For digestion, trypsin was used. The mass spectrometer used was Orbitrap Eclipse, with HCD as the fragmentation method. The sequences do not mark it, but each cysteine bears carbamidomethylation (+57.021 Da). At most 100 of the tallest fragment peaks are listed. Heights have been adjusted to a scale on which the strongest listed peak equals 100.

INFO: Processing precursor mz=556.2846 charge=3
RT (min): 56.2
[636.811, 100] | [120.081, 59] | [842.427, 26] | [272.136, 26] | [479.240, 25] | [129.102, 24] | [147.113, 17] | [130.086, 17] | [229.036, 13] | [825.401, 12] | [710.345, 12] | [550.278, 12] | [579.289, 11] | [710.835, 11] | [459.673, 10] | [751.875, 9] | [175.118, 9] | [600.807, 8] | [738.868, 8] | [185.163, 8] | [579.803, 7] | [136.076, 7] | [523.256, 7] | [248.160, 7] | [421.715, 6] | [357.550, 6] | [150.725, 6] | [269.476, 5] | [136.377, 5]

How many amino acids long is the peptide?
Its length is 14 residues.

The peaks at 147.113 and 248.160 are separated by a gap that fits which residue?
That is a gap of 101.047, so it matches threonine (T) (residue mass 101.048).

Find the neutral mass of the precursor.
First m/z − 1.00728, then × 3: 1665.832 Da.

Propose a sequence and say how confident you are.
RRDDISVDSLDFTK, 99%

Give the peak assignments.
120.081  immonium F
129.102  y1-H2O
130.086  y1-NH3
147.113  y1
248.160  y2
272.136  b4(2+)
479.240  b8(2+)
550.278  precursor-H2O(3+)
636.811  b11(2+)
710.345  b12(2+)
825.401  y7

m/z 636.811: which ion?
Peak m/z 636.811 -> b11(2+): the first 11 residues (RRDDISVDSLD), charge 2+.

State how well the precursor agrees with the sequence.
The deviation from the calculated m/z of 556.2847 is -0.1 ppm.

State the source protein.
Serine/threonine-protein phosphatase 2A 55 kDa regulatory subunit B gamma isoform (PPP2R2C, Q9Y2T4), residues 400 to 413.

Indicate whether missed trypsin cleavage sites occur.
Yes: after R1 and R2 (2 in all).